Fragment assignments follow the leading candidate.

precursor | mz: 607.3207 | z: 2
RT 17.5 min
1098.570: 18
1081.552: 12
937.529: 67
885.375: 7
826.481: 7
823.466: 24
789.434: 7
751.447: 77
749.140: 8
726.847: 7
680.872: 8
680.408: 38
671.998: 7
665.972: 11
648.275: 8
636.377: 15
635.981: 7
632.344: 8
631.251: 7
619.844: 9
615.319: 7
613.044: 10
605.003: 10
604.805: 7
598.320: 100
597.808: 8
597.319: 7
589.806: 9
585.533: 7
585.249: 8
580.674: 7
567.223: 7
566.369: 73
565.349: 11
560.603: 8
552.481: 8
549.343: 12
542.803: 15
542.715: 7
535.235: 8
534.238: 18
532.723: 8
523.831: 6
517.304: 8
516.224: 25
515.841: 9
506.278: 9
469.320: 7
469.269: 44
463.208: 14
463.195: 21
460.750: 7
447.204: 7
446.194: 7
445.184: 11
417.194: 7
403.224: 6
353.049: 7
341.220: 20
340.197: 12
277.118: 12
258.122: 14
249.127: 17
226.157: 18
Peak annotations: 341.220 -> y3 +PKP; 469.320 -> y4 +K; 566.369 -> y5 +P; 680.408 -> y6 +N; 751.447 -> y7 +A; 937.529 -> y8 +W; 469.269 -> y8^2+; 542.803 -> y9^2+ +F; 277.118 -> b2 +EF; 463.195 -> b3 +W; 534.238 -> b4 +A; 648.275 -> b5 +N; 1098.570 -> b9; 226.157 -> y2-18; 549.343 -> y5-17; 460.750 -> y8-17^2+; 445.184 -> b3-18; 516.224 -> b4-18; 631.251 -> b5-17; 1081.552 -> b9-17; 249.127 -> a2; 598.320 -> p-18^2+; 340.197 -> int NPK
First choice: EFWANPKPKP [high, 99%]
Precursor mass error: -1.9 ppm
Share of listed intensity explained: 64%
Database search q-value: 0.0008
Protein's organism: Mus musculus
Neutral mass: 1212.627 Da

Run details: The specimen is from Mus musculus. Protease digestion: not performed. The instrument was timsTOF HT.